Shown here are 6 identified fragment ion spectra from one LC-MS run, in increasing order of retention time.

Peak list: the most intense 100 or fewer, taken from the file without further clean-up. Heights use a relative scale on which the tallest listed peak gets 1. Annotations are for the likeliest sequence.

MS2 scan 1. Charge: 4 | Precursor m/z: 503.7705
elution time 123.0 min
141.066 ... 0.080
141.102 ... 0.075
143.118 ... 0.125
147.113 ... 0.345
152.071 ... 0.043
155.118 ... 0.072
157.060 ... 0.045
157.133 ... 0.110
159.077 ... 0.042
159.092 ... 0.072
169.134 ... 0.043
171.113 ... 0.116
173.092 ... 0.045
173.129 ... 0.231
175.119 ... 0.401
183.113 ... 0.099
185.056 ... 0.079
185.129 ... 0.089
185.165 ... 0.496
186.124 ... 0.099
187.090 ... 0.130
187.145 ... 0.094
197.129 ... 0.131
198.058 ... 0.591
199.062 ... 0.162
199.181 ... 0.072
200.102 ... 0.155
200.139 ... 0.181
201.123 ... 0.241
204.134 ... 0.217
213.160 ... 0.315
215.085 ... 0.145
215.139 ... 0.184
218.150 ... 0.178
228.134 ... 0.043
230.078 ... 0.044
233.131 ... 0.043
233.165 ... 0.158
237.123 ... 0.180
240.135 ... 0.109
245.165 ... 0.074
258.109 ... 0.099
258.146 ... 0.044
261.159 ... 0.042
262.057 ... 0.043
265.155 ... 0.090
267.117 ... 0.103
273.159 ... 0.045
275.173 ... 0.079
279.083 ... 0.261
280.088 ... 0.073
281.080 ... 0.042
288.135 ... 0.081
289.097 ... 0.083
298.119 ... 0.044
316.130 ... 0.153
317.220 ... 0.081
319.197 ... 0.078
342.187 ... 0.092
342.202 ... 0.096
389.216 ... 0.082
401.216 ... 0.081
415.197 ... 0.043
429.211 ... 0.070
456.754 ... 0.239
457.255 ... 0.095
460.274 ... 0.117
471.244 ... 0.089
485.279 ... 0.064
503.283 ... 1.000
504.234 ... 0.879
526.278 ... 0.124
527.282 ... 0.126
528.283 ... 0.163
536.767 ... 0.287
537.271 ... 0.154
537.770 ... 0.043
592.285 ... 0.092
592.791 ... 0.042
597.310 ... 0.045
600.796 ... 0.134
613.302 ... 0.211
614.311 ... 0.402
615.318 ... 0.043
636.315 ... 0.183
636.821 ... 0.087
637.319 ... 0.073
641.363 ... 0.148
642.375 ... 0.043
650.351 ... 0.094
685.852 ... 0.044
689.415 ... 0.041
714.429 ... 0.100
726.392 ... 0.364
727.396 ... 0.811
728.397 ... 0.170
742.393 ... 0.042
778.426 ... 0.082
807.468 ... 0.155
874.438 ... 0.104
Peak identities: 175.119 = y1 +R, 401.216 = y3 +PE, 456.754 = y9²⁺, 536.767 = y10²⁺ +C(+57.02), 600.796 = y11²⁺ +Q, 636.315 = y12²⁺ +A, 685.852 = y13²⁺ +V, 742.393 = y14²⁺ +I, 213.160 = b2 +LV, 342.202 = b3 +E, 528.283 = b4 +W, 641.363 = b5 +I, 597.310 = y5-NH3, 592.285 = y11-NH3²⁺, 185.165 = a2, 200.102 = int. GAA, 228.134 = int. AVG, 289.097 = int. C(+57.02)GA, 415.197 = int. VEW, 429.211 = int. EWI, 159.092 = W immonium, 457.255 = y9²⁺ M+1, 537.271 = y10²⁺ M+1, 537.770 = y10²⁺ M+2, 592.791 = y11-NH3²⁺ M+1, 636.821 = y12²⁺ M+1, 637.319 = y12²⁺ M+2
Rank 1: LVEWIVAQC(+57.02)GAAVGRPER with an M+1 precursor (99%)
Bonds covered: 10 of 17; Protein's organism: Taeniopygia guttata

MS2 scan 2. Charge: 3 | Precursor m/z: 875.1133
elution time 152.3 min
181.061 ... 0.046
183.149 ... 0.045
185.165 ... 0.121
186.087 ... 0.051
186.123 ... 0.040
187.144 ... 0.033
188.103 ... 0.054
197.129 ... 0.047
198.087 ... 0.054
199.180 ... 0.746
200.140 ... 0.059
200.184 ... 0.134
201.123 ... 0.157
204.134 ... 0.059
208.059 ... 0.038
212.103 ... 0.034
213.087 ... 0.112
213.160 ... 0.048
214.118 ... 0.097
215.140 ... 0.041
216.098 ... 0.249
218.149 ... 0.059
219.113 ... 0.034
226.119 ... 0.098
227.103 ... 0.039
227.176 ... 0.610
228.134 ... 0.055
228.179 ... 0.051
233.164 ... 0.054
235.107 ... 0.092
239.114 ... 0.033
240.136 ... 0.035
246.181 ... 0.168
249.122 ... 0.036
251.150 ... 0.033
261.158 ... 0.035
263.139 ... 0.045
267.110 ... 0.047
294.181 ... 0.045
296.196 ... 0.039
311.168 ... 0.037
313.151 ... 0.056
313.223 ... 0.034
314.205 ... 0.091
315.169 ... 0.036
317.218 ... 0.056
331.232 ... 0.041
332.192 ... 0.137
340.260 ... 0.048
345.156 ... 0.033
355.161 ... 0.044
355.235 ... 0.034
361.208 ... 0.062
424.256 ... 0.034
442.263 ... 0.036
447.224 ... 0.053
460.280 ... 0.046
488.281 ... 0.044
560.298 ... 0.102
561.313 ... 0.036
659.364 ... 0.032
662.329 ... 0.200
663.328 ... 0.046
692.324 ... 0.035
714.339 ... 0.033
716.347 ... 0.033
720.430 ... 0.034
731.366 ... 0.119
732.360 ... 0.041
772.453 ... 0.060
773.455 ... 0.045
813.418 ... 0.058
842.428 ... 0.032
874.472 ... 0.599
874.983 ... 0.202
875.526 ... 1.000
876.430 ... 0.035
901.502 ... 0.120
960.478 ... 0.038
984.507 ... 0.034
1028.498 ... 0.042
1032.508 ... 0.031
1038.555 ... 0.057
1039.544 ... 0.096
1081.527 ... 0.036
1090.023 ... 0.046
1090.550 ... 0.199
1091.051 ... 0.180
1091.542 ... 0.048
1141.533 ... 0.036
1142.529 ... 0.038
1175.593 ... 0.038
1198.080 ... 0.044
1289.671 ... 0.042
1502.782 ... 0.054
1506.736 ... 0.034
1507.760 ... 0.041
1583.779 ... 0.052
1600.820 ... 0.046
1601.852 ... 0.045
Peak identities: 218.149 = y2 +AK, 332.192 = y3 +N, 447.224 = y4 +D, 560.298 = y5 +L, 659.364 = y6 +V, 772.453 = y7 +L, 901.502 = y8 +E, 1038.555 = y9 +H, 1090.023 = y19²⁺, 227.176 = b2 +LL, 314.205 = b3 +S, 442.263 = b4 +Q, 200.140 = y2-H2O, 201.123 = y2-NH3, 315.169 = y3-NH3, 1032.508 = y18-H2O²⁺, 1081.527 = y19-NH3²⁺, 296.196 = b3-H2O, 424.256 = b4-H2O, 199.180 = a2, 313.151 = int. SQP, 200.184 = a2 M+1, 228.179 = b2 M+1, 773.455 = y7 M+1
Rank 1: LLSQPDTHEGYVELHELVLDNAK with an M+3 precursor (98%)
Bonds covered: 11 of 22; Protein's organism: Taeniopygia guttata

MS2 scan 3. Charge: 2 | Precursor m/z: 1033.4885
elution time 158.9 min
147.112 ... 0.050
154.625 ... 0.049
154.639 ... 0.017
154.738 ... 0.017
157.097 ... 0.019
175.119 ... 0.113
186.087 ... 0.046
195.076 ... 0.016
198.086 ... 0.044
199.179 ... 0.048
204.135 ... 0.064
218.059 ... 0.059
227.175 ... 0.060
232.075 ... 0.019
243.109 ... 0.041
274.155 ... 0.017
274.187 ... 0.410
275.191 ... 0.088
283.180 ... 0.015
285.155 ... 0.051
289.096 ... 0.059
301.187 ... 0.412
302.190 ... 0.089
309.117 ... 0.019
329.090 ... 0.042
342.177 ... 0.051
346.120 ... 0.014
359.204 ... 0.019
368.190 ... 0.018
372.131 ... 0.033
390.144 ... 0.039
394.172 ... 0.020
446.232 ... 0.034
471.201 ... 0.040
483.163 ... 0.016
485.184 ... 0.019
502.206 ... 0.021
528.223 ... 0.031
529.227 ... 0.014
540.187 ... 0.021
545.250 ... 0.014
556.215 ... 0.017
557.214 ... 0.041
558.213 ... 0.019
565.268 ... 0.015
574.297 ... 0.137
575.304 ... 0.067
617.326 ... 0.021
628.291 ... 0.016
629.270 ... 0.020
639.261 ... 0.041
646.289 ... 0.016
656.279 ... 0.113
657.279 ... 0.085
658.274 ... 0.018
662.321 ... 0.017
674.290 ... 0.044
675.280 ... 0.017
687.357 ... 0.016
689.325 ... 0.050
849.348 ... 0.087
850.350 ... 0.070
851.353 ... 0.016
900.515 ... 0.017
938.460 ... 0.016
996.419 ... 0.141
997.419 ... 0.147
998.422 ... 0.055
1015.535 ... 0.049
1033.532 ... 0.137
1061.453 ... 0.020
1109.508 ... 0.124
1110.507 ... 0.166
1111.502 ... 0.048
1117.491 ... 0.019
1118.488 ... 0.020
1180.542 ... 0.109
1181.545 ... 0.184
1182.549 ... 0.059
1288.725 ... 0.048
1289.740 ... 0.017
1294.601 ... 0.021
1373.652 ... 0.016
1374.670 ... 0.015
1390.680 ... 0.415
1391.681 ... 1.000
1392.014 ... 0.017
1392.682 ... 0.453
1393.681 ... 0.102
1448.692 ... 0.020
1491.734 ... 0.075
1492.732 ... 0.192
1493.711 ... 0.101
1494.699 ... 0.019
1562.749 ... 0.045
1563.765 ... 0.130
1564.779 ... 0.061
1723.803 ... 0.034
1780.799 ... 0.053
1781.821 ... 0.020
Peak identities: 175.119 = y1 +R, 274.187 = y2 +V, 446.232 = y4 +GD, 574.297 = y5 +Q, 689.325 = y6 +D, 849.348 = y7 +C(+57.02), 996.419 = y8 +F, 1109.508 = y9 +L, 1180.542 = y10 +A, 1390.680 = y12 +PL, 1491.734 = y13 +T, 1562.749 = y14 +A, 157.097 = b2 +VG, 285.155 = b3 +Q, 342.177 = b4 +G, 502.206 = b5 +C(+57.02), 674.290 = b7 +AT, 1373.652 = y12-NH3, 485.184 = b5-NH3, 556.215 = b6-NH3, 656.279 = b7-H2O, 243.109 = int. GQG, 289.096 = int. GC(+57.02)A, 346.120 = int. QGC(+57.02), 390.144 = int. GC(+57.02)AT, 275.191 = y2 M+1, 557.214 = b6-NH3 M+1, 558.213 = b6-NH3 M+2, 575.304 = y5 M+1, 657.279 = b7-H2O M+1, 850.350 = y7 M+1, 851.353 = y7 M+2, 997.419 = y8 M+1, 998.422 = y8 M+2, 1110.507 = y9 M+1, 1111.502 = y9 M+2, 1181.545 = y10 M+1, 1182.549 = y10 M+2, 1391.681 = y12 M+1, 1392.682 = y12 M+2, 1393.681 = y12 M+3, 1492.732 = y13 M+1, 1563.765 = y14 M+1, 1564.779 = y14 M+2
Rank 1: VGQGC(+57.02)ATPLALFC(+57.02)DQGDVR with an M+2 precursor (99%)
Bonds covered: 15 of 18; Protein's organism: Taeniopygia guttata

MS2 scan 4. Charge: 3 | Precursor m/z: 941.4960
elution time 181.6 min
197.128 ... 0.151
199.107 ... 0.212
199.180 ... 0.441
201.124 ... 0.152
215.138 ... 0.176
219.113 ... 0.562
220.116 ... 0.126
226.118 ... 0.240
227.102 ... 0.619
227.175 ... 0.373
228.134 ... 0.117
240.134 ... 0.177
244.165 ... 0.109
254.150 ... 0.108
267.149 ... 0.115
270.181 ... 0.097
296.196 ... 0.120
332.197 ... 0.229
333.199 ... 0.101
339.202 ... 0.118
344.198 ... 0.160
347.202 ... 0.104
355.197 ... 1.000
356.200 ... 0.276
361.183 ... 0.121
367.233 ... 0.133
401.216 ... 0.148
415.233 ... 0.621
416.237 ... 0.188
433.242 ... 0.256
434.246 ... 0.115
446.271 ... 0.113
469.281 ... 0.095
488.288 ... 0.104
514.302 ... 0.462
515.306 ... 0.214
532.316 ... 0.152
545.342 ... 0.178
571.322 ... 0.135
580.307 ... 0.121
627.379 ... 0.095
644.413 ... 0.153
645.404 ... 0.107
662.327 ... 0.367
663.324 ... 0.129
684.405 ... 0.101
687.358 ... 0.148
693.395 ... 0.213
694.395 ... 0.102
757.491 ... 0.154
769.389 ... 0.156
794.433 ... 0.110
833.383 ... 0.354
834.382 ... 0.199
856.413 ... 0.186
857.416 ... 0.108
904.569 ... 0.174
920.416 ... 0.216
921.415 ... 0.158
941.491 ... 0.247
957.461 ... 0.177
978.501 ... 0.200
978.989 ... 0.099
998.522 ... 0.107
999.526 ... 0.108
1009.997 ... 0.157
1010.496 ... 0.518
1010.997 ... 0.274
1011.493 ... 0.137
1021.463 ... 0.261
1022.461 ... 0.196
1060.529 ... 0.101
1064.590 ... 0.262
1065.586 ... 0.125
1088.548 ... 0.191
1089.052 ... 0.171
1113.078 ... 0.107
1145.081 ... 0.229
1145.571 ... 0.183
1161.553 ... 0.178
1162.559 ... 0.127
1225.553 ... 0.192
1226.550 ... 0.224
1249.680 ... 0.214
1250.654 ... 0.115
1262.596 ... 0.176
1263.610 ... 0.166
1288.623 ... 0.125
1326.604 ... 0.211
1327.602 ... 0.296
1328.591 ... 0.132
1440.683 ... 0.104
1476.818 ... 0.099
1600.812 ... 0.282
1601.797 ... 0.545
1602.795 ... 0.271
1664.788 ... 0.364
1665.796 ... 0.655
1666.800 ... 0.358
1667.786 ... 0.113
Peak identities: 361.183 = y3 +GER, 833.383 = y7, 920.416 = y8 +S, 1021.463 = y9 +T, 1225.553 = y11 +GF, 1326.604 = y12 +T, 1665.796 = y15 +PQ(+0.98)I, 1010.496 = y18²⁺ +PEK, 1088.548 = y20²⁺ +GV, 1145.081 = y21²⁺ +L, 219.113 = b2 +AF, 332.197 = b3 +L, 433.242 = b4 +T, 532.316 = b5 +V, 645.404 = b6 +L, 769.389 = y7-CH4SO, 856.413 = y8-CH4SO, 957.461 = y9-CH4SO, 1161.553 = y11-CH4SO, 1262.596 = y12-CH4SO, 1113.078 = y21-CH4SO²⁺, 415.233 = b4-H2O, 514.302 = b5-H2O, 627.379 = b6-H2O, 684.405 = b7-H2O, 1476.818 = b14-H2O, 1250.654 = b24-NH3²⁺, 254.150 = int. GVP, 270.181 = int. VLG, 355.197 = int. PEK, 367.233 = int. LGVP, 220.116 = b2 M+1, 333.199 = b3 M+1, 356.200 = int. PEK M+1, 416.237 = b4-H2O M+1, 434.246 = b4 M+1, 515.306 = b5-H2O M+1, 834.382 = y7 M+1, 857.416 = y8-CH4SO M+1, 921.415 = y8 M+1, 1010.997 = y18²⁺ M+1, 1011.493 = y18²⁺ M+2, 1022.461 = y9 M+1, 1089.052 = y20²⁺ M+1, 1162.559 = y11-CH4SO M+1, 1226.550 = y11 M+1, 1263.610 = y12-CH4SO M+1, 1327.602 = y12 M+1, 1666.800 = y15 M+1
Rank 1: AFLTVLGVPEKPQ(+0.98)ITGFTSPVM(+15.99)EGER with an M+2 precursor (85%); something else (15%)
Bonds covered: 13 of 25; Protein's organism: Taeniopygia guttata

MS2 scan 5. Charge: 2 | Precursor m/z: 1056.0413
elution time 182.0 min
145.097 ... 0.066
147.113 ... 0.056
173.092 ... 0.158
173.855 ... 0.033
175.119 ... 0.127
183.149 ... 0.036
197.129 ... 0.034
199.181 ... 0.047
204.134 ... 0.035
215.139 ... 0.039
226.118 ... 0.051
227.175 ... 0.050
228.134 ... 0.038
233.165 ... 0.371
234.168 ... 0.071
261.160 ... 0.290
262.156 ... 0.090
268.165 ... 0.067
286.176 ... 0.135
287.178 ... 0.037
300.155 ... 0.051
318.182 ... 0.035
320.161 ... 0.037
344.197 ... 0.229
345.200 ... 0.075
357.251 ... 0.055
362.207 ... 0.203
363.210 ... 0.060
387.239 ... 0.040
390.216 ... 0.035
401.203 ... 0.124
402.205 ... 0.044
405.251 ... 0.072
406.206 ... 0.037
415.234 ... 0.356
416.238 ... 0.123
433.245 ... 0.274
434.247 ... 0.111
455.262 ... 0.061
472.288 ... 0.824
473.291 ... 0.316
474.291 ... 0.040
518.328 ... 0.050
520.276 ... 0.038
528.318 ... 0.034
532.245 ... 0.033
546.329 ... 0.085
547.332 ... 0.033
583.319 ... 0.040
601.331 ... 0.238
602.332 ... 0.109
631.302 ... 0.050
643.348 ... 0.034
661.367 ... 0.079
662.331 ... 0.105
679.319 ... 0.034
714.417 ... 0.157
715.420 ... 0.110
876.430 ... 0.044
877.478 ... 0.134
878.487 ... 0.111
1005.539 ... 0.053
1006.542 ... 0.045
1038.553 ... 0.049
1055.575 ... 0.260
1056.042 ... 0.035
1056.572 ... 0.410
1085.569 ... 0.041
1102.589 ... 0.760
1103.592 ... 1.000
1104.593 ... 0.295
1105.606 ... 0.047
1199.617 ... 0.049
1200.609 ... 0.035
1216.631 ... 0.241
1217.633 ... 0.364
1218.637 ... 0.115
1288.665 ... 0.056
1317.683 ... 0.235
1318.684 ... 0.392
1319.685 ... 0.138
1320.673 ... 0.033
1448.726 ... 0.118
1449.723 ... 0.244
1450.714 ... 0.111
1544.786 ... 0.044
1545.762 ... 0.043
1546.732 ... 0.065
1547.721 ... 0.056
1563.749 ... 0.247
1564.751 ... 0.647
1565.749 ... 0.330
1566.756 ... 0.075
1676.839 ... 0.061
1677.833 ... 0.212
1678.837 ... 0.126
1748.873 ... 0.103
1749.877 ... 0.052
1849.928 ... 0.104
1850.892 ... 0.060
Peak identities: 175.119 = y1 +R, 472.288 = y4 +PLS, 601.331 = y5 +E, 714.417 = y6 +L, 877.478 = y7 +Y, 1005.539 = y8 +Q, 1102.589 = y9 +P, 1216.631 = y10 +N, 1317.683 = y11 +T, 1448.726 = y12 +M, 1563.749 = y13 +D, 1676.839 = y14 +I, 261.160 = b2 +FI, 362.207 = b3 +T, 433.245 = b4 +A, 546.329 = b5 +I, 455.262 = y4-NH3, 583.319 = y5-H2O, 1085.569 = y9-NH3, 1199.617 = y10-NH3, 1546.732 = y13-NH3, 344.197 = b3-H2O, 415.234 = b4-H2O, 528.318 = b5-H2O, 643.348 = b6-H2O, 233.165 = a2, 405.251 = a4, 145.097 = int. TA-CO, 173.092 = int. TA, 197.129 = int. IT-H2O, 215.139 = int. IT, 226.118 = int. PQ, 268.165 = int. ITA-H2O, 286.176 = int. ITA, 300.155 = int. AID, 401.203 = int. TAID, 234.168 = a2 M+1, 287.178 = int. ITA M+1, 345.200 = b3-H2O M+1, 363.210 = b3 M+1, 402.205 = int. TAID M+1, 416.238 = b4-H2O M+1, 434.247 = b4 M+1, 473.291 = y4 M+1, 474.291 = y4 M+2, 547.332 = b5 M+1, 602.332 = y5 M+1, 715.420 = y6 M+1, 878.487 = y7 M+1, 1006.542 = y8 M+1, 1103.592 = y9 M+1, 1104.593 = y9 M+2, 1105.606 = y9 M+3, 1217.633 = y10 M+1, 1218.637 = y10 M+2, 1318.684 = y11 M+1, 1319.685 = y11 M+2, 1449.723 = y12 M+1, 1450.714 = y12 M+2, 1564.751 = y13 M+1, 1565.749 = y13 M+2, 1566.756 = y13 M+3, 1677.833 = y14 M+1, 1678.837 = y14 M+2
Rank 1: FITAIDMTNPQYLEPLSR with an M+2 precursor (99%)
Bonds covered: 14 of 17; Protein's organism: Taeniopygia guttata

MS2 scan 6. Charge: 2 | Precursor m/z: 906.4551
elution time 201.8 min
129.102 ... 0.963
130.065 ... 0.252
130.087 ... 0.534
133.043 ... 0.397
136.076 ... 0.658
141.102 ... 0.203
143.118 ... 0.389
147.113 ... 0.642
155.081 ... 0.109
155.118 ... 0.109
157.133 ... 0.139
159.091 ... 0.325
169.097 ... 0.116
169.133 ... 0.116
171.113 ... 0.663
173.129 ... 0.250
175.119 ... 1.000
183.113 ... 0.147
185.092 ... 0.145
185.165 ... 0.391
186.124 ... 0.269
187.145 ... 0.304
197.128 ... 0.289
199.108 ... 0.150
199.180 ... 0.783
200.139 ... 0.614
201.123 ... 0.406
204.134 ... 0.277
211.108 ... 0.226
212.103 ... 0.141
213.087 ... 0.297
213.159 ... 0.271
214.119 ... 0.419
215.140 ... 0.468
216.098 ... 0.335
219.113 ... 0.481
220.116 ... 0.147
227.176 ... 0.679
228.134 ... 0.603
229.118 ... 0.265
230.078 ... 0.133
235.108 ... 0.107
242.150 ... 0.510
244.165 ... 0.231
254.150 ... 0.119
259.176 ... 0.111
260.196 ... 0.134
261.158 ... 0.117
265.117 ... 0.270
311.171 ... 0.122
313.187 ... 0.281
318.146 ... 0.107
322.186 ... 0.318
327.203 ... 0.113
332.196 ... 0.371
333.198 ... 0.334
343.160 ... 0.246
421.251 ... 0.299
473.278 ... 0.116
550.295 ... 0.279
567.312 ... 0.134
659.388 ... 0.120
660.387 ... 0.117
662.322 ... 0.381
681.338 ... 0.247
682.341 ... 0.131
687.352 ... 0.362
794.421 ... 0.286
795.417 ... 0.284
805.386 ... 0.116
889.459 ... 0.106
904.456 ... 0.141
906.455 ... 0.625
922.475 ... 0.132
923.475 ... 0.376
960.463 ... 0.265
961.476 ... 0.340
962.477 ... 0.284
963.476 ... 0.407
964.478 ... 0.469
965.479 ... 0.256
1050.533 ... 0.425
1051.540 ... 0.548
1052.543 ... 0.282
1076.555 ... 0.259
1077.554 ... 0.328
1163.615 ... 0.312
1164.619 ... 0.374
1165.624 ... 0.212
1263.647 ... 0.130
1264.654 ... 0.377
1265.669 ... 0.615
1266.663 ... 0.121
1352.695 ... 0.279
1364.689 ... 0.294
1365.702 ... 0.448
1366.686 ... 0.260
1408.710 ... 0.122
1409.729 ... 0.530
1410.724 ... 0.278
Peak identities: 175.119 = y1 +R, 322.186 = y2 +F, 421.251 = y3 +V, 550.295 = y4 +E, 681.338 = y5 +M, 794.421 = y6 +L, 922.475 = y7 +Q, 1050.533 = y8 +Q, 1163.615 = y9 +L, 1264.654 = y10 +T, 1408.710 = y12 +GS, 171.113 = b2 +LG, 242.150 = b3 +A, 904.456 = y7-H2O, 143.118 = a2, 133.043 = C(cam) immonium, 682.341 = y5 M+1, 923.475 = y7 M+1, 1051.540 = y8 M+1, 1052.543 = y8 M+2, 1164.619 = y9 M+1, 1165.624 = y9 M+2
Rank 1: LGAC(+57.02)GSTLQQLMEVFR with an M+2 precursor (99%)
Bonds covered: 13 of 15; Protein's organism: Taeniopygia guttata

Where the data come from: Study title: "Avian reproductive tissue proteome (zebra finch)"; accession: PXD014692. The sample is from Taeniopygia guttata. Peptides were produced with trypsin as the protease. Acquisition: HCD on Q Exactive.